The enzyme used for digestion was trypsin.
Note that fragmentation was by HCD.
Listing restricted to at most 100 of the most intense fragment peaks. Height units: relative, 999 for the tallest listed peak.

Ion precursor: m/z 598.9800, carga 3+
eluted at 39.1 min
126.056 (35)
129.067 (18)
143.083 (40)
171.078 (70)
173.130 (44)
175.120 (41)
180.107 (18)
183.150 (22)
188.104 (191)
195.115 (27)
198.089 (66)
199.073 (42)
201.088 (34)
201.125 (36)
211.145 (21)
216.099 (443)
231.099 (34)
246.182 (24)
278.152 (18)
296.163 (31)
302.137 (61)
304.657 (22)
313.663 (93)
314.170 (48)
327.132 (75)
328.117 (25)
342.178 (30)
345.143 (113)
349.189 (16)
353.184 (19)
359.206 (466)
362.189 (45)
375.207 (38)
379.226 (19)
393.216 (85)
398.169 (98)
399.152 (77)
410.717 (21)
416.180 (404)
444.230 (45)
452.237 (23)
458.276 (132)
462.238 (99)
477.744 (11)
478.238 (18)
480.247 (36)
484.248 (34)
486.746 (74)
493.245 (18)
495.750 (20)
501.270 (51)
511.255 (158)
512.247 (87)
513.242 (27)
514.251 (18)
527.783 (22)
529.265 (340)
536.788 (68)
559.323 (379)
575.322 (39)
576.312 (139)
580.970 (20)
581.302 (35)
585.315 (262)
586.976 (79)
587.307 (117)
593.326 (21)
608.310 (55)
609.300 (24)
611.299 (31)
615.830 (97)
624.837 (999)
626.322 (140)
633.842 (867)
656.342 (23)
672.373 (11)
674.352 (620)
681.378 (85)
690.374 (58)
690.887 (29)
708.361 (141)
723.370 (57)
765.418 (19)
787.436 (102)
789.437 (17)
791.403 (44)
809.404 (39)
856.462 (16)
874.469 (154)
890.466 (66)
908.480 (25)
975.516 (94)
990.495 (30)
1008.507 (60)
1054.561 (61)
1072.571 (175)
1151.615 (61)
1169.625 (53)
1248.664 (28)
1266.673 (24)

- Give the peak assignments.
  - 175.12: y1 +R
- 359.21: y3 +PS
- 180.11: y3++
- 458.28: y4 +V
- 559.32: y5 +T
- 674.35: y6 +D
- 787.44: y7 +L
- 874.47: y8 +S
- 975.52: y9 +T
- 1072.57: y10 +P
- 536.79: y10++
- 1169.63: y11 +P
- 585.32: y11++
- 1266.67: y12 +P
- 633.84: y12++
- 216.10: b2 +NT
- 345.14: b3 +E
- 416.18: b4 +A
- 529.27: b5 +L
- 626.32: b6 +P
- 723.37: b7 +P
- 1008.51: b10 +PTS
- 342.18: y3-NH3
- 656.34: y6-H2O
- 856.46: y8-H2O
- 1054.56: y10-H2O
- 527.78: y10-H2O++
- 1151.62: y11-H2O
- 576.31: y11-H2O++
- 1248.66: y12-H2O
- 624.84: y12-H2O++
- 681.38: y13-H2O++
- 198.09: b2-H2O
- 199.07: b2-NH3
- 327.13: b3-H2O
- 328.12: b3-NH3
- 398.17: b4-H2O
- 399.15: b4-NH3
- 511.26: b5-H2O
- 608.31: b6-H2O
- 990.50: b10-H2O
- 188.10: a2
- 501.27: a5
- 173.13: internal SL-CO
- 183.15: internal LP-CO
- 195.12: internal PP
- 201.09: internal EA
- 201.13: internal SL
- 211.15: internal LP
- 231.10: internal TE
- 278.15: internal PPT-H2O
- 296.16: internal PPT
- 302.14: internal TEA
- 393.22: internal PPPT
- 480.25: internal PPPTS
- 514.25: internal PTSLD

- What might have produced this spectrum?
  NTEALPPPTSLDTVPSR
How sure: fairly confident, 90%
Alternatives: none

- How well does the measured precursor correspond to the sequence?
  The calculated m/z comes out at 598.9793, for an error of +1.2 ppm.

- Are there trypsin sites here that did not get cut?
  No, none.